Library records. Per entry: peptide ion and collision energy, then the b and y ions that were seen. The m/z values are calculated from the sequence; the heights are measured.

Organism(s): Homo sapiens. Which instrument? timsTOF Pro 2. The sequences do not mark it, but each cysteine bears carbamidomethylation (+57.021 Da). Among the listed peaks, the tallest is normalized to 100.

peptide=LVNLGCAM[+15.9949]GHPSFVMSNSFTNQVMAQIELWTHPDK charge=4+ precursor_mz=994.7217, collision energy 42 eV
213.160 80 b2
327.203 81 b3
359.193 45 y3
440.287 82 b4
496.251 28 y4
497.308 52 b5
535.250 67 b10++
597.299 81 y5
633.828 81 y10++
669.346 28 y11++
728.376 46 b7
734.866 55 y12++
750.360 85 b14++
783.378 70 y6
784.401 81 y13++
859.397 65 b16++
896.462 26 y7
905.451 78 y15++
955.975 70 y16++
959.934 63 b18++
1025.505 70 y8
1029.509 75 y17++
1033.468 100 b19++
1130.047 57 y19++
1138.589 38 y9
1141.014 57 b21++
1166.545 63 b11
1173.563 42 y20++
1239.083 68 y21++
1254.577 43 b23++
1266.648 62 y10
1288.617 50 y22++
1320.097 8 b24++
1337.685 40 y11
1454.194 89 y25++

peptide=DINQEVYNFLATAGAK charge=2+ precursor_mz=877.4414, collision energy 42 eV
229.118 47 b2
275.171 76 y3
343.161 44 b3
346.208 49 y4
447.256 57 y5
471.220 45 b4
518.293 49 y6
600.262 35 b5
631.377 77 y7
699.331 70 b6
778.446 83 y8
862.394 5 b7
892.489 100 y9
976.437 26 b8
1055.552 68 y10
1123.505 38 b9
1154.620 31 y11
1283.663 23 y12
1411.722 31 y13

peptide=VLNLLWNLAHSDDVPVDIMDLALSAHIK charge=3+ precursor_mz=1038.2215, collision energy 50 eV
397.256 69 y3
440.287 64 b4
553.371 55 b5
555.325 61 y5
668.409 45 y6
739.446 47 y7
739.450 49 b6
761.919 82 y14++
811.453 66 y15++
844.444 59 b15++
852.530 48 y8
951.491 85 b17++
967.557 38 y9
969.996 7 y18++
1098.598 46 y10
1131.067 100 b20++
1187.607 7 y22++
1326.709 41 y12
1491.759 39 b13

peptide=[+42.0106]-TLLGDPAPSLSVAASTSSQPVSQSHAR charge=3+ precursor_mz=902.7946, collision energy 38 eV
894.457 92 b9
950.480 68 y19++
1096.549 96 y10
1140.564 100 y23++
1169.075 67 y24++

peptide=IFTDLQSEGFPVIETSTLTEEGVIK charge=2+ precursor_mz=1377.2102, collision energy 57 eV
416.287 21 y4
477.234 100 b4
545.329 60 y5
590.318 80 b5
674.372 53 y6
718.377 86 b6
775.420 42 y7
805.409 49 b7
888.504 54 y8
934.452 68 b8
991.473 46 b9
1076.583 79 y10
1138.542 73 b10
1177.631 45 y11
1306.674 9 y12
1334.663 30 b12
1419.758 34 y13
1447.747 16 b13
1615.879 28 y15

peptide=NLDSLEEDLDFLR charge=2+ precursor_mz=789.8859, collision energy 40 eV
228.134 68 b2
288.203 46 y2
343.161 62 b3
430.193 30 b4
435.271 33 y3
543.277 32 b5
550.298 43 y4
663.382 97 y5
672.320 54 b6
778.409 45 y6
801.362 56 b7
907.452 85 y7
916.389 48 b8
1036.495 97 y8
1144.500 26 b10
1149.579 32 y9
1236.611 50 y10
1351.638 100 y11

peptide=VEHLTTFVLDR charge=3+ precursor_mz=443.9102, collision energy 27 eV
366.177 56 b3
403.230 78 y3
479.261 31 b4
502.298 39 y4
580.309 35 b5
615.828 40 y10++
649.367 100 y5
681.357 77 b6
750.414 33 y6
828.425 46 b7
851.462 47 y7
964.546 33 y8

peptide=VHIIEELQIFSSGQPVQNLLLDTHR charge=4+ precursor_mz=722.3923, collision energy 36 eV
350.219 31 b3
413.226 14 y3
417.740 21 b7++
463.303 25 b4
481.769 17 b8++
491.277 2 y8++
528.253 40 y4
538.311 21 b9++
555.307 19 y9++
592.345 19 b5
604.841 19 y10++
641.337 31 y5
653.367 29 y11++
655.361 22 b11++
717.397 22 y12++
721.388 100 b6
745.907 32 y13++
754.421 38 y6
789.423 24 y14++
791.417 26 b14++
832.939 17 y15++
834.472 31 b7
867.505 30 y7
906.474 43 y16++
962.531 39 b8
963.016 30 y17++
981.548 22 y8
1075.615 17 b9
1109.606 11 y9
1208.675 14 y10
1222.683 5 b10
1305.727 7 y11
1309.715 7 b11
1678.880 2 b15

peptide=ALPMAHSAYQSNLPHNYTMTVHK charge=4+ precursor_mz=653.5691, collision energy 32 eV
284.172 91 y2
383.240 65 y3
565.774 44 y9++
614.301 53 y10++
621.318 94 b6
716.376 38 y6
727.864 49 y12++
741.364 6 b14++
771.380 61 y13++
835.409 100 y14++
866.915 6 b16++
879.439 44 y7
993.482 36 y8
995.976 65 y17++
1100.024 57 y19++
1130.541 36 y9
1227.594 17 y10

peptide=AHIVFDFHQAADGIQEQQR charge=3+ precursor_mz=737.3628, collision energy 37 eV
209.103 59 b2
322.187 56 b3
421.256 48 b4
431.236 67 y3
484.243 71 b8++
548.272 67 b9++
560.279 73 y4
568.324 34 b5
583.791 44 b10++
619.309 64 b11++
622.305 45 y11++
676.823 86 b12++
683.351 43 b6
688.337 33 y5
690.834 64 y12++
764.369 57 y13++
801.421 37 y6
821.882 43 y14++
830.420 70 b7
858.443 100 y7
890.426 49 b16++
895.416 57 y15++
944.950 64 y16++
967.478 12 b8
973.470 29 y8
1001.492 89 y17++
1044.507 34 y9
1095.537 42 b9
1115.544 25 y10
1243.603 38 y11
1409.660 6 b13